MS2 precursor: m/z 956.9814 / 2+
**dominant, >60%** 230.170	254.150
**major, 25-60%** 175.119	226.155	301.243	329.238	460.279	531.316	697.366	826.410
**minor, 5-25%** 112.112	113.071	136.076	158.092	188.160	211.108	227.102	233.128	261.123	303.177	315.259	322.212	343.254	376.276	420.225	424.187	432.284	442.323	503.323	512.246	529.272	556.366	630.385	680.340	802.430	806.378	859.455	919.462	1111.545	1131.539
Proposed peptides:
1) (tmt)-VMAVGDGIDEPYYVR (prob. 90%)
PTMs: a TMT 6/10/11-plex tag on the N-terminus
Precursor error: -6.3 ppm
Bond coverage: 9 of 14
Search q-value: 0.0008
Protein match: Uncharacterized protein (KIW84_051073, A0A9D5ADD6)
Neutral mass: 1911.948 Da
Order not fixed by the main ion series: G5-D6, I8-D9, P11-V14
Peak identities: 136.076 [immonium Y] | 158.092 [y1-NH3] | 175.119 [y1] | 227.102 [internal EP] | 230.170 [cleaved tag] | 233.128 [internal PY-CO] | 261.123 [internal PY] | 301.243 [a1] | 329.238 [b1] | 420.225 [y3-NH3] | 424.187 [internal PYY] | 432.284 [a2] | 460.279 [b2] | 503.323 [a3] | 531.316 [b3] | 630.385 [b4] | 680.340 [y5-NH3] | 697.366 [y5] | 802.430 [b6] | 826.410 [y6] | 859.455 [b7] | 1111.545 [y9]

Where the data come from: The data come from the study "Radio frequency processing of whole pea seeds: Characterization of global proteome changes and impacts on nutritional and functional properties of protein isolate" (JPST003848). Source species: Lathyrus oleraceus subsp. oleraceus. The sample: material: seed protein isolate. Digestion protease: trypsin. The instrument in this experiment was Q Exactive; ions were fragmented by HCD.